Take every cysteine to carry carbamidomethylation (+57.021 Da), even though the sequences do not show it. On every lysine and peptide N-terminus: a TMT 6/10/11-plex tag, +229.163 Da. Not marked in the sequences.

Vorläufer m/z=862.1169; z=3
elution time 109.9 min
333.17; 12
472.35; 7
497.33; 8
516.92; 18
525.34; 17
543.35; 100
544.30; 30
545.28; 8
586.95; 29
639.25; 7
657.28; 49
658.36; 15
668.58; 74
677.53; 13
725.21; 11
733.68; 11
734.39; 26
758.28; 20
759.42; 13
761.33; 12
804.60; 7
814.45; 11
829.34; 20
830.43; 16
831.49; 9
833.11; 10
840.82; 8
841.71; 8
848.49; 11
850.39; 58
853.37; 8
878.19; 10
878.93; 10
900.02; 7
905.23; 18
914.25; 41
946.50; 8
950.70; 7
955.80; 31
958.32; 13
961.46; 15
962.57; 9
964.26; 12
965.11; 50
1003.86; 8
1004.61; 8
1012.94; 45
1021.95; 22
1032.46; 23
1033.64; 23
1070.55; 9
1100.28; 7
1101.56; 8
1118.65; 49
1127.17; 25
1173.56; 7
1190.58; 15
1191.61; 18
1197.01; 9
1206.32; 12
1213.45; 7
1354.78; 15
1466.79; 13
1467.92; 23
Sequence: GPITYSLAGTYICEATNPIGTR, probability 0.99
Mods: only the fixed ones; Calculated monoisotopic mass: 2583.3206 Da; Intensity explained: 54%; Protein: Nectin-1 (Nectin1, Q9JKF6); Location: 304-325; Organism: Mus musculus; Precursor neutral mass: 2583.329 Da; Residues whose order the peaks leave open: G1-I3, T4-Y5, G9-T10, P18-I19, G20-R22
Peak assignments:
333.17; 12 "y3"
472.35; 7 "unassigned"
497.33; 8 "b3"
516.92; 18 "b8²⁺"
525.34; 17 "unassigned"
543.35; 100 "y5"
544.30; 30 "y5+i"
545.28; 8 "unassigned"
586.95; 29 "unassigned"
639.25; 7 "y6-H2O"
657.28; 49 "y6"
658.36; 15 "y6+i"
668.58; 74 "b11-H2O²⁺"
677.53; 13 "b11²⁺"
725.21; 11 "unassigned"
733.68; 11 "unassigned"
734.39; 26 "unassigned"
758.28; 20 "y7"
759.42; 13 "y7+i"
761.33; 12 "b5"
804.60; 7 "unassigned"
814.45; 11 "unassigned"
829.34; 20 "y8"
830.43; 16 "unassigned"
831.49; 9 "unassigned"
833.11; 10 "unassigned"
840.82; 8 "unassigned"
841.71; 8 "unassigned"
848.49; 11 "b6"
850.39; 58 "unassigned"
853.37; 8 "unassigned"
878.19; 10 "unassigned"
878.93; 10 "b14²⁺"
900.02; 7 "unassigned"
905.23; 18 "unassigned"
914.25; 41 "b15²⁺"
946.50; 8 "unassigned"
950.70; 7 "unassigned"
955.80; 31 "b16-H2O²⁺"
958.32; 13 "y9"
961.46; 15 "b7"
962.57; 9 "b7+i"
964.26; 12 "unassigned"
965.11; 50 "unassigned"
1003.86; 8 "unassigned"
1004.61; 8 "a8"
1012.94; 45 "unassigned"
1021.95; 22 "b17²⁺"
1032.46; 23 "b8"
1033.64; 23 "unassigned"
1070.55; 9 "unassigned"
1100.28; 7 "unassigned"
1101.56; 8 "unassigned"
1118.65; 49 "y10"
1127.17; 25 "unassigned"
1173.56; 7 "b10-NH3"
1190.58; 15 "b10"
1191.61; 18 "unassigned"
1197.01; 9 "unassigned"
1206.32; 12 "unassigned"
1213.45; 7 "y11-H2O"
1354.78; 15 "unassigned"
1466.79; 13 "b12"
1467.92; 23 "unassigned"

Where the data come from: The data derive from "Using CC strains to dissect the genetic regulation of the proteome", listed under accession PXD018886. Biological source: Mus musculus. The sample: material: liver; strain: Collaborative Cross inbred strains (mixed); mixed: 10 Collaborative Cross mice of both sexes plus pooled reference channel. Proteolysis: trypsin. Run on Orbitrap Fusion Lumos, fragmented with CID. MS2 resolution: low (0.5 m/z tolerance).